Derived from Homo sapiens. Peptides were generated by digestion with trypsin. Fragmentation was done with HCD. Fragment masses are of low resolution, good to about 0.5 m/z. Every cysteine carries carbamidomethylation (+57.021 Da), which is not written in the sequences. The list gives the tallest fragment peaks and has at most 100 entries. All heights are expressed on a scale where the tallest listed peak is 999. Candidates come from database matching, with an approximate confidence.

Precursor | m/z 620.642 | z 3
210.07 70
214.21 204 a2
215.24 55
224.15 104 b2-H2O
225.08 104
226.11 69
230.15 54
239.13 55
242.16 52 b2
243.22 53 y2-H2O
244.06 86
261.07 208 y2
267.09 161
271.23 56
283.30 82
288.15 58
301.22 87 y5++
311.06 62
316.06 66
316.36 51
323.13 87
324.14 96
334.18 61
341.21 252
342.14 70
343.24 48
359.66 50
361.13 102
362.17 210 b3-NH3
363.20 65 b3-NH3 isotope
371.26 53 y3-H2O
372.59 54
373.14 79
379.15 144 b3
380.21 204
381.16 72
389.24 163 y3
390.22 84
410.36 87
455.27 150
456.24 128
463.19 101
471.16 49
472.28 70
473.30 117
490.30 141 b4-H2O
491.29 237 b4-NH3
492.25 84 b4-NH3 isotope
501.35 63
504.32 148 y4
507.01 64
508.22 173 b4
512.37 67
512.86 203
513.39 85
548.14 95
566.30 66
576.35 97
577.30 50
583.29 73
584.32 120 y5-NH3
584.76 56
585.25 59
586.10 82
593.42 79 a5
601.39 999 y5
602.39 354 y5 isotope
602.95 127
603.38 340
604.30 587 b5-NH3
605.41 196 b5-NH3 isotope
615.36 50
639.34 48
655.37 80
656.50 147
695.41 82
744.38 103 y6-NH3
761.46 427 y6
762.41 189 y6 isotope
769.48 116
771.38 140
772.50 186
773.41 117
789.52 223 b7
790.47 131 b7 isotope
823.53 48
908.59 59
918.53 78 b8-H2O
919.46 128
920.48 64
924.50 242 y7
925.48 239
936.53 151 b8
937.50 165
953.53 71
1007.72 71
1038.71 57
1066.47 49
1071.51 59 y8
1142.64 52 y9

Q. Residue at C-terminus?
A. K, that is, lysine.

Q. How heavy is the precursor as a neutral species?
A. Result 1858.904 Da; calc: (m/z − 1.00728) × 3.

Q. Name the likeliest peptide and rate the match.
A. QLHEIPAFYCPDKNK, firm

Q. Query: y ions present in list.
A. y2, y3, y4, y5, y6, y7, y8 and y9.

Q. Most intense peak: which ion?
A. The peak at m/z 601.39 belongs to y5, i.e. the last 5 residues (PDKNK), charge 1+.

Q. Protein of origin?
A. Protein FAM117B (FAM117B, Q6P1L5), residues 487 to 501.